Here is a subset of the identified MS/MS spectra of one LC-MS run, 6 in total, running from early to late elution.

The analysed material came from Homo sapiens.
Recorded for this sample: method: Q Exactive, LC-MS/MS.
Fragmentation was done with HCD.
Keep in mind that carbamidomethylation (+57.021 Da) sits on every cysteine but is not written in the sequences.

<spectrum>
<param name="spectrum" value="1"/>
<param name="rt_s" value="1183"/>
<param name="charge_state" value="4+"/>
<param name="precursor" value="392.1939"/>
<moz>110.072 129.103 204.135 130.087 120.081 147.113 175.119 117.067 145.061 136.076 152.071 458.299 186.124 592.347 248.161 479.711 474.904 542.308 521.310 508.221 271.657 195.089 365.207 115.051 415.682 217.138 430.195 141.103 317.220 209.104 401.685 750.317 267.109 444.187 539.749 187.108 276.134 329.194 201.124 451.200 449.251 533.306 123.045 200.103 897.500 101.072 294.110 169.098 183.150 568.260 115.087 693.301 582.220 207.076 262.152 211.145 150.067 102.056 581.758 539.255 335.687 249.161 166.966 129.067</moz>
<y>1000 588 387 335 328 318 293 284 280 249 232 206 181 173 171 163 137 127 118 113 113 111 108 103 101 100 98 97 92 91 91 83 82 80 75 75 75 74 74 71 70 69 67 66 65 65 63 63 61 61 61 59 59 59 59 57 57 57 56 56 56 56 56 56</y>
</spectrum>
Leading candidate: SGGGSGHEPAHAGFIGK
ID confidence: 99%
Also possible: none
Observed mass: 1564.746 Da
Fragment ions:
internal-AG-CO: 101.072
Imm-E: 102.056
Imm-H: 110.072
internal-GG: 115.051
a2: 117.067
Imm-F: 120.081
internal-AG: 129.067
y1-H2O: 129.103
y1-NH3: 130.087
internal-PA-CO: 141.103
b2: 145.061
y1: 147.113
internal-PA: 169.098
y2-H2O: 186.124
y2-NH3: 187.108
internal-GH: 195.089
y2: 204.135
internal-AH: 209.104
internal-HE: 267.109
internal-AGF: 276.134
y3: 317.220
y7++: 365.207
y9++: 449.251
y5: 521.310
y6: 592.347
y9: 897.500

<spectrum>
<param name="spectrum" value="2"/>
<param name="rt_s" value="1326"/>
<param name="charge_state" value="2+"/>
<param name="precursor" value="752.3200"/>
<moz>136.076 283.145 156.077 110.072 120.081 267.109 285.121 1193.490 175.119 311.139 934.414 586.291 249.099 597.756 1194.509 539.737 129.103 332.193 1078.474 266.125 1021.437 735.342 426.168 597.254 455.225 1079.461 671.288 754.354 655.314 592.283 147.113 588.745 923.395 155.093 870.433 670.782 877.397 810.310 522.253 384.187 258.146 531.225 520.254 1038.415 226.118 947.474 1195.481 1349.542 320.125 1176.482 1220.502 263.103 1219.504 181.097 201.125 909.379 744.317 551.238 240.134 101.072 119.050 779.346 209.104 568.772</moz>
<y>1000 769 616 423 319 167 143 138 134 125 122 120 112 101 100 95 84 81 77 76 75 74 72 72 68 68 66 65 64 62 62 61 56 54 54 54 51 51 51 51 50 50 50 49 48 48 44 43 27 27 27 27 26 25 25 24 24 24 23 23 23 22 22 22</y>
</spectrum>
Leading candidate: YFDGSGGNNHAVEH
ID confidence: 99%
Also possible: none
Observed mass: 1502.625 Da
Fragment ions:
Imm-H: 110.072
Imm-F: 120.081
Imm-Y: 136.076
y1: 156.077
internal-HA: 209.104
internal-FD: 263.103
y2-H2O: 267.109
a2: 283.145
y2: 285.121
b2: 311.139
internal-FDG: 320.125
y3: 384.187
b3: 426.168
y4: 455.225
y11-NH3++: 531.225
y11++: 539.737
y12-NH3++: 588.745
y5: 592.283
y12++: 597.254
y12++ isotope: 597.756
y13++: 670.782
y13++ isotope: 671.288
y8: 877.397
y9: 934.414
y10: 1021.437
y11: 1078.474
y12-NH3: 1176.482
y12: 1193.490
b12: 1219.504
b12 isotope: 1220.502

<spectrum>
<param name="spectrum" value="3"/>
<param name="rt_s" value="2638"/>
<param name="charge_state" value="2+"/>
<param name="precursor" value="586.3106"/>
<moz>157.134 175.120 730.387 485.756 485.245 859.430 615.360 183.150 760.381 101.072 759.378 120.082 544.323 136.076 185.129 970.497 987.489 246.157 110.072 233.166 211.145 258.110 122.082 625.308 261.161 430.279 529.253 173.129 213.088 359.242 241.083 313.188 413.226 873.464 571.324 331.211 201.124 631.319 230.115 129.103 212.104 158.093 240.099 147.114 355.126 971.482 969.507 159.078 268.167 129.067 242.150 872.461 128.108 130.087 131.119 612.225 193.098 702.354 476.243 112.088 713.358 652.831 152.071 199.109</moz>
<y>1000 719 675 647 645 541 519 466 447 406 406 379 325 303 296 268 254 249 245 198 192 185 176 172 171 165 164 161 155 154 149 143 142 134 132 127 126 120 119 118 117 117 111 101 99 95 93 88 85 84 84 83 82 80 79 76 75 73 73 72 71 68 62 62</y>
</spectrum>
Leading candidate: AIQEN[Deamidated]ANALAR
ID confidence: 99%
Also possible: none
Observed mass: 1170.607 Da
Fragment ions:
Imm-Q: 101.072
Imm-R-NH3: 112.088
a2: 157.134
y1-NH3: 158.093
y1: 175.120
b2: 185.129
internal-QE-CO: 230.115
internal-QE-H2O: 240.099
internal-IQ: 242.150
y2: 246.157
internal-QE: 258.110
b3: 313.188
y3: 359.242
y4: 430.279
y9-H2O++: 485.245
y5: 544.323
y6: 615.360
y7-NH3: 713.358
y7: 730.387
y8: 859.430
y9: 987.489

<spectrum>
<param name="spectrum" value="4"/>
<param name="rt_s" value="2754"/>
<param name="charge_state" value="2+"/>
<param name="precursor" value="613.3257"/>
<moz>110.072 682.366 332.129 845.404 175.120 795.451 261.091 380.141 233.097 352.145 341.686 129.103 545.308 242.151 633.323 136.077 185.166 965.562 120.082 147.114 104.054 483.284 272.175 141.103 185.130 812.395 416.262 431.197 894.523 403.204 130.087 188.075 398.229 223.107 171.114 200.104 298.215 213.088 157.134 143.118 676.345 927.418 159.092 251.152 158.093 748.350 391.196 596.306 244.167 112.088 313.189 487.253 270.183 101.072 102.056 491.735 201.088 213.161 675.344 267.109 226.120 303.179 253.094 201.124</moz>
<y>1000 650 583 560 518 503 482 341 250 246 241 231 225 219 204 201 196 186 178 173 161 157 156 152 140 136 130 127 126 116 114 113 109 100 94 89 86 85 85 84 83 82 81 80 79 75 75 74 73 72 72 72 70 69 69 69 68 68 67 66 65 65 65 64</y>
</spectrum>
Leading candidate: MEAVIHEIQR
ID confidence: 99%
Also possible: none
Observed mass: 1224.637 Da
Fragment ions:
Imm-Q: 101.072
Imm-E: 102.056
Imm-M: 104.054
Imm-H: 110.072
Imm-R-NH3: 112.088
internal-AV-CO: 143.118
y1-NH3: 158.093
internal-AV: 171.114
y1: 175.120
internal-VI-CO: 185.166
internal-EA: 201.088
internal-VI: 213.161
a2: 233.097
internal-IQ: 242.151
internal-IH: 251.152
b2: 261.091
internal-HE: 267.109
y2: 303.179
b3: 332.129
y5++: 341.686
y6++: 398.229
a4: 403.204
y3: 416.262
b4: 431.197
y8++: 483.284
y4: 545.308
y5: 682.366
y6: 795.451
y7: 894.523
y8: 965.562

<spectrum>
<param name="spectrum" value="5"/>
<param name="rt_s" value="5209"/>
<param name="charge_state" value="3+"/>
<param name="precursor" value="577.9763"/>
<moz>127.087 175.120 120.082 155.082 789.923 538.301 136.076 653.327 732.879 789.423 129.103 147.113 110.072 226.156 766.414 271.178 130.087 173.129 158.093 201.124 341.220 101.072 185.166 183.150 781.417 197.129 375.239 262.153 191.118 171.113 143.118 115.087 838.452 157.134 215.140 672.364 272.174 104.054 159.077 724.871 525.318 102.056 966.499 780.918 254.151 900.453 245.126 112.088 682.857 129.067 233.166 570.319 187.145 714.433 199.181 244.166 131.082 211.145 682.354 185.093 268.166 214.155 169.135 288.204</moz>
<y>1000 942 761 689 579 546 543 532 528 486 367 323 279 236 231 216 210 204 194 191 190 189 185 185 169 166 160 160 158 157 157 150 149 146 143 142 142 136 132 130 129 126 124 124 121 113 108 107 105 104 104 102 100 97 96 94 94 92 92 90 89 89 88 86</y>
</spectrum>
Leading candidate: GPLTRPSEQLDYLSR
ID confidence: 99%
Also possible: none
Observed mass: 1730.907 Da
Fragment ions:
Imm-Q: 101.072
Imm-E: 102.056
Imm-R-NH3: 112.088
a2: 127.087
Imm-Y: 136.076
b2: 155.082
y1-NH3: 158.093
internal-LS-CO: 173.129
y1: 175.120
internal-PL-CO: 183.150
internal-PS: 185.093
internal-LT-CO: 187.145
internal-LT-H2O: 197.129
internal-LS: 201.124
internal-PL: 211.145
internal-LT: 215.140
y2-NH3: 245.126
y2: 262.153
b3: 268.166
y3: 375.239
b5: 525.318
y4: 538.301
y5: 653.327
y11++: 682.354
y11++ isotope: 682.857
y12++: 732.879
y6: 766.414
y13-NH3++: 780.918
y13-NH3++ isotope: 781.417
y13++: 789.423
y13++ isotope: 789.923
b8: 838.452
b9: 966.499

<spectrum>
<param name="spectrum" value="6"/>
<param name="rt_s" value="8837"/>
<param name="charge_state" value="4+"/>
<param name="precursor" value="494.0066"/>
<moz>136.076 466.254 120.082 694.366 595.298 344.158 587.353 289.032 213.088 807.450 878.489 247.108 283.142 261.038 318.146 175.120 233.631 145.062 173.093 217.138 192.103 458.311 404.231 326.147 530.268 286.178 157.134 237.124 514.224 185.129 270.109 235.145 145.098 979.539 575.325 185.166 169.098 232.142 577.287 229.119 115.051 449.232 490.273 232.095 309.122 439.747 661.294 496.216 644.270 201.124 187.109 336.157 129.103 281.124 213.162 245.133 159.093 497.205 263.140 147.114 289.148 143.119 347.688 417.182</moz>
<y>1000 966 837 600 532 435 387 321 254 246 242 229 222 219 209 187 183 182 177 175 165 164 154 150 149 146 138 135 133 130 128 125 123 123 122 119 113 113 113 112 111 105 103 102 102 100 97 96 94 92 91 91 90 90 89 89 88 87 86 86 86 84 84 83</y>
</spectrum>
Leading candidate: SGSPANFAVYTALVEPHGR
ID confidence: 99%
Also possible: none
Observed mass: 1971.997 Da
Fragment ions:
Imm-F: 120.082
Imm-Y: 136.076
b2: 145.062
internal-TA-CO: 145.098
internal-AL-CO: 157.134
internal-PA: 169.098
internal-TA: 173.093
y1: 175.120
internal-AL: 185.129
internal-LV-CO: 185.166
internal-VE-CO: 201.124
internal-LV: 213.162
internal-VE: 229.119
b3: 232.095
y2: 232.142
y4++: 233.631
internal-VY-CO: 235.145
internal-VY: 263.140
internal-PAN: 283.142
internal-TAL: 286.178
y5-H2O++: 289.148
internal-YTA-H2O: 318.146
internal-YTA: 336.157
y6++: 347.688
y7++: 404.231
y8++: 439.747
y4-NH3: 449.232
y4: 466.254
y9++: 490.273
b6-H2O: 496.216
b6-NH3: 497.205
b6: 514.224
y5-H2O: 577.287
y5: 595.298
b7-NH3: 644.270
b7: 661.294
y6: 694.366
y7: 807.450
y8: 878.489
y9: 979.539